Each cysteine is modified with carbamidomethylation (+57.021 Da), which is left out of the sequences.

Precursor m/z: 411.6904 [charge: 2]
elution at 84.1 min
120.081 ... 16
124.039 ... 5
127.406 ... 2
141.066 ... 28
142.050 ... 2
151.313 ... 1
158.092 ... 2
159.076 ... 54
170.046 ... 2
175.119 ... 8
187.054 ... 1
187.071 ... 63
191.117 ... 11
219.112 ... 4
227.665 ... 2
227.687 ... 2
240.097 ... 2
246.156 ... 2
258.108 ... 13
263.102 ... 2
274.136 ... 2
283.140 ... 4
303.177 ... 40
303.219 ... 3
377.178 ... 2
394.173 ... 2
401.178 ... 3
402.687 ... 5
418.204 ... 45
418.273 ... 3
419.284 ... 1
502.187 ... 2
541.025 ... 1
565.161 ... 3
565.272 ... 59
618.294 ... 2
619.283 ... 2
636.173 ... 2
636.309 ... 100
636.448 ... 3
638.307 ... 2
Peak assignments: y1 +R 175.119; y2 +A 246.156; y3 +G 303.177; y4 +D 418.204; y5 +F 565.272; y5 2+ 283.140; y6 +A 636.309; b2 +GE 187.071; b3 +A 258.108; y1-NH3 158.092; y4-NH3 401.178; y5-H2O 2+ 274.136; y6-H2O 618.294; y6-NH3 619.283; b3-H2O 240.097; b5-H2O 502.187; a2 159.076; precursor-H2O 2+ 402.687; int AF-CO 191.117; int AF 219.112; int FD 263.102; immonium F 120.081
Best hit: GEAFDGAR [almost certain, 99%]
Bond coverage: 6 of 7
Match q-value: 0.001
Measured neutral mass: 821.366 Da

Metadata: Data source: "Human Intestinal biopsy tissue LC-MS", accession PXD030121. The sample under study is from Homo sapiens. Sample conditions: material: colon biopsy tissue; clinical group: severe ulcerative colitis; treatment: none (no infliximab history). Protease used: trypsin. The peptide ions were fragmented by HCD; the mass spectrometer was Orbitrap Exploris 480.